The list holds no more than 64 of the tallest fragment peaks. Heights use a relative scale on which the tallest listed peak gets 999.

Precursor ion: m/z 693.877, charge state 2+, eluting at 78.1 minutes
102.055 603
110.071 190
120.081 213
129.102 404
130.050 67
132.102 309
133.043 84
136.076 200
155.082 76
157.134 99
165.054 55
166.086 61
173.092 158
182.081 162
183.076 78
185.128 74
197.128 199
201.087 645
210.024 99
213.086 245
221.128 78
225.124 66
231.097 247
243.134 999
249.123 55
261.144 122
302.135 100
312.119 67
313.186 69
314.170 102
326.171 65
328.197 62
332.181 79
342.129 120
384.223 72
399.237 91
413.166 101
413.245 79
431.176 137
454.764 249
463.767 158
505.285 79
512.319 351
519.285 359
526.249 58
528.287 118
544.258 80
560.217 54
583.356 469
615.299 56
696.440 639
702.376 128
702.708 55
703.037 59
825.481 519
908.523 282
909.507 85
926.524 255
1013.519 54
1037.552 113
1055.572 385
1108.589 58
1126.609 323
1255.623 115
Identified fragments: 243.134 (y2-18), 201.087 (internal EA), 696.440 (b7), 102.055 (imm(E)), 825.481 (b8), 583.356 (b6), 1055.572 (b10), 519.285 (b10-18^2), 512.319 (b5), 1126.609 (b11), 132.102 (y1), 908.523 (b9-18), 926.524 (b9), 454.764 (b9-18^2), 231.097 (internal ET), 213.086 (internal ET-18), 173.092 (internal EA-28), 463.767 (b9^2), 431.176 (internal ETEA), 261.144 (y2), 528.287 (b10^2), 1037.552 (b10-18), 314.170 (y3-18), 302.135 (internal TEA), 157.134 (internal AL-28), 399.237 (b4), 909.507 (b9-17), 544.258 (y5-18), 332.181 (y3), 413.245 (b8^2), 183.076 (internal EA-18), 185.128 (internal AL), 384.223 (internal AQAL), 313.186 (internal QAL), 328.197 (b3), 1108.589 (b11-18)
Likeliest peptide: KAQALAIETEAEL
Certainty: very strong
Alternatives: nothing close
Elemental formula: C60H103N15O22 | Monoisotopic mass: 1385.7402 Da | Intensity explained: 74% | Bonds covered: 10 of 12 | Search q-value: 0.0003 | Protein: Major vault protein (MVP, Q14764) | Measured neutral mass: 1385.739 Da | Residues whose order the peaks leave open: K1-Q3

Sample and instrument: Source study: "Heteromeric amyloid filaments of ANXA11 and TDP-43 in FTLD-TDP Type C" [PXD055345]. The biological source of the sample is Homo sapiens. Sample details: material: prefrontal cortex, sarkosyl-insoluble filament extract; clinical group: FTLD-TDP type C; extract: sarkosyl-insoluble, chymotrypsin digest; fraction: 1. The digest was prepared with chymotrypsin. How were the spectra acquired? On Q Exactive Plus, using HCD.